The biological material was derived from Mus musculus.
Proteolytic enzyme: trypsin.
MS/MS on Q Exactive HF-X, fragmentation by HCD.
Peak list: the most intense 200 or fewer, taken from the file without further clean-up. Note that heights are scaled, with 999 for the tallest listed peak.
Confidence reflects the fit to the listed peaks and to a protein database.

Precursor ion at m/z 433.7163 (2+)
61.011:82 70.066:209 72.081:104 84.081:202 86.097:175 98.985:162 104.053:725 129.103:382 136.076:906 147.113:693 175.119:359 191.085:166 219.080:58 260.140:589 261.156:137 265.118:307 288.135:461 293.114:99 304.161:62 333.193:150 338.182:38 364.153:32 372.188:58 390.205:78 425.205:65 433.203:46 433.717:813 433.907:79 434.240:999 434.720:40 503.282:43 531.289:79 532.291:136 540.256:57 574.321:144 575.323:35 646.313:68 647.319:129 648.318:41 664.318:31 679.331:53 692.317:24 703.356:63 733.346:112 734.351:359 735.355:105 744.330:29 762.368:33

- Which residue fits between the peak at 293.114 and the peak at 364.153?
  Peak-to-peak difference 71.039; matches alanine (A), residue mass 71.037.

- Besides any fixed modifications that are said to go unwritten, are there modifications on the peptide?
  Nope.

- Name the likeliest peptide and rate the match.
  YEALENK (0.99)

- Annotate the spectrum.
  y(1) at 147.113; y(2) at 261.156; y(4) at 503.282; y(5) at 574.321; y(6) at 703.356; b(2) at 293.114; b(3) at 364.153; y(1)-H2O at 129.103; y(3)-H2O at 372.188; a(2) at 265.118; parent-NH3^2 at 425.205; parent^2 at 433.717; K-NH3 immonium at 84.081; L/I immonium at 86.097; Y immonium at 136.076; y(5) iso1 at 575.323

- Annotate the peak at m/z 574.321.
  m/z 574.321 is identified as y(5), representing the last 5 residues (ALENK), charge 1+.

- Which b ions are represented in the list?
  b2 and b3.

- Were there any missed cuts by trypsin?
  Zero.